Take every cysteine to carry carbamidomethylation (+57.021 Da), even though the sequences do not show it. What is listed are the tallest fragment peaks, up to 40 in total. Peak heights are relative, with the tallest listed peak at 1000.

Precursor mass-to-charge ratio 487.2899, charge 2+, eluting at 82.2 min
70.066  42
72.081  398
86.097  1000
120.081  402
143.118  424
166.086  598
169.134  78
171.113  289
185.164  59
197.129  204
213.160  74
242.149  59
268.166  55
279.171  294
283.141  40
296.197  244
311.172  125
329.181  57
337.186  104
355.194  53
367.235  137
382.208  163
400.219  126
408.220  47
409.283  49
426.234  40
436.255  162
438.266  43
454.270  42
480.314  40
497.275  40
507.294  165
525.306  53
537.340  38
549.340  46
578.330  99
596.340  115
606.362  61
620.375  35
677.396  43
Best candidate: AVASAPVVLF
ID confidence: secure
Could also be: none
Theoretical neutral mass: 972.5644 Da | Precursor mass error: +0.9 ppm | Matched intensity: 85% | Cleavages seen: 8 of 9 | Protein: Monothiol glutaredoxin-5, mitochondrial (SMACR_04488, A0A8S9A1R8) | Measured neutral mass: 972.565 Da | Specificity: one end was not made by the enzyme
Peak labels: 70.066 imm P | 72.081 imm V | 86.097 imm L/I | 120.081 imm F | 143.118 a(2) | 166.086 y(1) | 169.134 PV-CO internal | 171.113 b(2) | 185.164 VL-CO internal | 197.129 PV internal | 213.160 VL internal | 242.149 b(3) | 268.166 APV internal | 279.171 y(2) | 296.197 PVV internal | 311.172 b(4)-H2O | 329.181 b(4) | 355.194 SAPV internal | 367.235 APVV internal | 382.208 b(5)-H2O | 400.219 b(5) | 409.283 PVVL internal | 497.275 b(6) | 578.330 b(7)-H2O | 596.340 b(7) | 677.396 b(8)-H2O

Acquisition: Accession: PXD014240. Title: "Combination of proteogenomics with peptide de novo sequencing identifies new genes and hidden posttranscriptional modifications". Sampled organism(s): Sordaria macrospora. Protease for the digest: trypsin.